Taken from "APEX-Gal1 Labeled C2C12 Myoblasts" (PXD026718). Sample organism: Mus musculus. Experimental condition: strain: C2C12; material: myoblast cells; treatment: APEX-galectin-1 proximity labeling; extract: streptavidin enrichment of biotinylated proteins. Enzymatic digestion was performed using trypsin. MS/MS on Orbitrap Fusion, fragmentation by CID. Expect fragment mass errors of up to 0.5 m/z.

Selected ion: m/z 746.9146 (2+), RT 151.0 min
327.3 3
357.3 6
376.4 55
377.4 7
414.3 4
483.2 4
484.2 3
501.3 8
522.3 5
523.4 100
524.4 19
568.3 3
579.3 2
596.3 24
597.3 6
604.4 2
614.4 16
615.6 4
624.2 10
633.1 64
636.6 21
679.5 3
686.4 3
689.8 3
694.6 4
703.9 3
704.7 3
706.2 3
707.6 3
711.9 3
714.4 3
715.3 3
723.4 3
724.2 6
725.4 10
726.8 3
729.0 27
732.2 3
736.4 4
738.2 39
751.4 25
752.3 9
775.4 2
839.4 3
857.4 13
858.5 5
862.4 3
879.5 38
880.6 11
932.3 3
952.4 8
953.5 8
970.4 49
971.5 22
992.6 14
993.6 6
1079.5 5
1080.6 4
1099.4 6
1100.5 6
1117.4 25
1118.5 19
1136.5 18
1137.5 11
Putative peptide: DIQGSLQDIFK(+229.16) (almost certain)
Modified residues: a TMT 6/10/11-plex tag on K11; Molecular formula: C64[13C]4H110N15[15N]O21; Theoretical neutral mass: 1491.8136 Da; Error: +0.7 ppm; Bonds covered: 9 of 10; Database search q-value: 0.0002; Measured neutral mass: 1491.815 Da; Residues the ladder does not order: D1-I2
What each peak is:
* 357.3 = b3+
* 376.4 = y1+
* 377.4 = y1+ isotope
* 414.3 = b4+
* 483.2 = b5-H2O+
* 501.3 = b5+
* 523.4 = y2+
* 524.4 = y2+ isotope
* 596.3 = b6-H2O+
* 614.4 = b6+
* 615.6 = b6+ isotope
* 633.1 = y9++
* 636.6 = y3+
* 714.4 = a7+
* 724.2 = b7-H2O+
* 725.4 = b7-NH3+
* 738.2 = precursor-H2O++
* 751.4 = y4+
* 752.3 = y4+ isotope
* 839.4 = b8-H2O+
* 857.4 = b8+
* 858.5 = b8+ isotope
* 862.4 = y5-NH3+
* 879.5 = y5+
* 880.6 = y5+ isotope
* 952.4 = b9-H2O+
* 970.4 = b9+
* 971.5 = b9+ isotope
* 992.6 = y6+
* 993.6 = y6+ isotope
* 1099.4 = b10-H2O+
* 1117.4 = b10+
* 1118.5 = b10+ isotope
* 1136.5 = y8+
* 1137.5 = y8+ isotope